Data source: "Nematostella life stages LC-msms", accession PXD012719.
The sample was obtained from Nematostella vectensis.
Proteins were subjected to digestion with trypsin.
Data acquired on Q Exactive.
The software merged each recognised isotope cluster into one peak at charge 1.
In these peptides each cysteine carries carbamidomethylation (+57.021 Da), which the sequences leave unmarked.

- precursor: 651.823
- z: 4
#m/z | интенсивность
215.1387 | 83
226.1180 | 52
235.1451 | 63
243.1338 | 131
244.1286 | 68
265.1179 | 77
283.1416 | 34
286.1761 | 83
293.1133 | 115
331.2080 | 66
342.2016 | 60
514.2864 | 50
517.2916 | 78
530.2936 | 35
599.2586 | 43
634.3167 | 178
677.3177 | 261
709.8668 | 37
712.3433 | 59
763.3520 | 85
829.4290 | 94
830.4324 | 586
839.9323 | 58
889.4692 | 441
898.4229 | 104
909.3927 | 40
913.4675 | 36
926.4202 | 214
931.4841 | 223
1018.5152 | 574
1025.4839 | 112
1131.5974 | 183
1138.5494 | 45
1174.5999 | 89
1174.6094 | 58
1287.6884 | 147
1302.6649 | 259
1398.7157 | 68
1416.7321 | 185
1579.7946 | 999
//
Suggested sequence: VKNCGGFYVYELDKTPVCWLR
Match confidence: near certain
Alternative assignments: n/a
Formula: C119H178N30O32S2 | Theoretical neutral mass: 2603.2665 Da | Share of listed intensity explained: 60% | Neutral mass: 2603.263 Da | Order taken from the database: V1-F7, P16-V17, C18-R21
Annotation: 1579.7946 (y12), 830.4324 (y6), 931.4841 (y7), 926.4202 (b8), 1416.7321 (y11), 634.3167 (y4), 1287.6884 (y10), 243.1338 (EL internal), 293.1133 (YE internal), 1025.4839 (b9), 898.4229 (a8), 1174.5999 (y9), 763.3520 (b7), 215.1387 (EL-28 internal), 265.1179 (YE-28 internal), 244.1286 (DK internal), 1398.7157 (y11-18), 839.9323 (y13(2+)), 599.2586 (b6-17), 909.3927 (b8-17), 913.4675 (y7-18), 530.2936 (y8(2+))